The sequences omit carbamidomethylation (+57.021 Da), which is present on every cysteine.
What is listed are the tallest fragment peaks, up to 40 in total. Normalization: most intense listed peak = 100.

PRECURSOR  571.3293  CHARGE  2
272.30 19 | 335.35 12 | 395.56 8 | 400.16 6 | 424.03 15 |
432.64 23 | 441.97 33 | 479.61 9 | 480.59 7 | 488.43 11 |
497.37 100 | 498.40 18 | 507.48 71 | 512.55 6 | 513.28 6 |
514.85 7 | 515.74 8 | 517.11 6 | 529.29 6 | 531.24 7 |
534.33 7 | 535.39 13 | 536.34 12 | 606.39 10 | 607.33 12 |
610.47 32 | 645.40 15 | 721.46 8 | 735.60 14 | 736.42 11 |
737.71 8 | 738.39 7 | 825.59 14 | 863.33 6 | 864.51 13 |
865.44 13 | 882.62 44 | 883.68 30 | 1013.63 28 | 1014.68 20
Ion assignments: 272.30 -> y2; 497.37 -> y4; 610.47 -> y5; 738.39 -> y6; 825.59 -> y7; 882.62 -> y8; 441.97 -> y8++; 1013.63 -> y9; 507.48 -> y9++; 645.40 -> b6; 721.46 -> y6-NH3; 864.51 -> y8-H2O; 498.40 -> y4 isotope; 883.68 -> y8 isotope; 1014.68 -> y9 isotope
Sequences that fit:
1) KMGSQLPKPR (confidence 0.99)
Molecular formula: C49H88N16O13S
Intensity explained: 65%
Bonds covered: 7 of 9
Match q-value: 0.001
Protein match: Fetal and adult testis-expressed transcript protein (FATE1, Q969F0)
Organism: Homo sapiens
Neutral mass: 1140.644 Da

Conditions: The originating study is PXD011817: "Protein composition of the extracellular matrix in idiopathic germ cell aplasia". The biological material was derived from Homo sapiens. The study asks which changes in the testicular extracellular matrix accompany idiopathic germ cell aplasia in infertile men. Decellularized ECM from testis tissue of 10 men with idiopathic non-obstructive azoospermia, split into positive sperm retrieval versus germ cell aplasia, was profiled by label-free proteomics in technical triplicate. Conditions of this sample: material: testis decellularized extracellular matrix; clinical group: idiopathic non-obstructive azoospermia; extract: urea/thiourea/CHAPS/Zwittergent solubilized ECM proteins, tryptic FASP digest. Proteolytic enzyme: trypsin. Instrument used: LTQ Orbitrap. Expect fragment mass errors of up to 0.5 m/z.